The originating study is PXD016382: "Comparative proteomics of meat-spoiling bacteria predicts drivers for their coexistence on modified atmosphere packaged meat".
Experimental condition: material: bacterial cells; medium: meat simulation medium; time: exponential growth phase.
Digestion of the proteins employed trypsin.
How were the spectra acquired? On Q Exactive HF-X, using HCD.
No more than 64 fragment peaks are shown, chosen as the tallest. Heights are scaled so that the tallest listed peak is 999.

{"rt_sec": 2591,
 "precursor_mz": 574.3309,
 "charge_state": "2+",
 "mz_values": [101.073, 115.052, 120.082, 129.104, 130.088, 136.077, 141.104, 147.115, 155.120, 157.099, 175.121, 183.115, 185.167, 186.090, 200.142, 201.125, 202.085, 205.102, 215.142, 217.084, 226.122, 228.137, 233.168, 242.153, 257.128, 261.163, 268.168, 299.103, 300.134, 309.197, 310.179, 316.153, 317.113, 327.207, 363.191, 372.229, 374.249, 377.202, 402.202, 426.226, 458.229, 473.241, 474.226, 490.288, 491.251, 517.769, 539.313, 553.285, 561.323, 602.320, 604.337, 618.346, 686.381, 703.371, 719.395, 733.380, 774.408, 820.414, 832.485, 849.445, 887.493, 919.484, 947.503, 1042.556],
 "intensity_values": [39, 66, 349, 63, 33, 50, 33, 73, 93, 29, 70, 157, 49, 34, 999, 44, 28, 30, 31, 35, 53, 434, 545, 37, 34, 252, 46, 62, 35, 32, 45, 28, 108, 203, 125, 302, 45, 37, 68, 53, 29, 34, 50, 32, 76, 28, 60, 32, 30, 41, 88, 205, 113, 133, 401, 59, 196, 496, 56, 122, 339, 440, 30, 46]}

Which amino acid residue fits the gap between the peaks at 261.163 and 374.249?
That is a gap of 113.086, so it matches leucine or isoleucine (L/I) (residue mass 113.084).

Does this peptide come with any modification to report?
No, nothing to report.

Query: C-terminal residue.
The residue is lysine (K).

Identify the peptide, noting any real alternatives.
FILATTEPQK
Confidence: secure, 99%
Lower-ranked matches: n/a

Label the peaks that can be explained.
147.115: y1 +K | 372.229: y3 +PQ | 602.320: y5 +TE | 703.371: y6 +T | 774.408: y7 +A | 887.493: y8 +L | 261.163: b2 +FI | 374.249: b3 +L | 129.104: y1-H2O | 130.088: y1-NH3 | 233.168: a2 | 101.073: Imm-Q | 120.082: Imm-F
Apparently also in the isolation window: GGSDITGAIMAR, 2+, precursor 574.79. Ions: 115.052: b2 | 175.121: y1 | 202.085: b3 | 317.113: b4 | 377.202: y3 | 490.288: y4 | 561.323: y5 | 618.346: y6 | 719.395: y7 | 832.485: y8 | 947.503: y9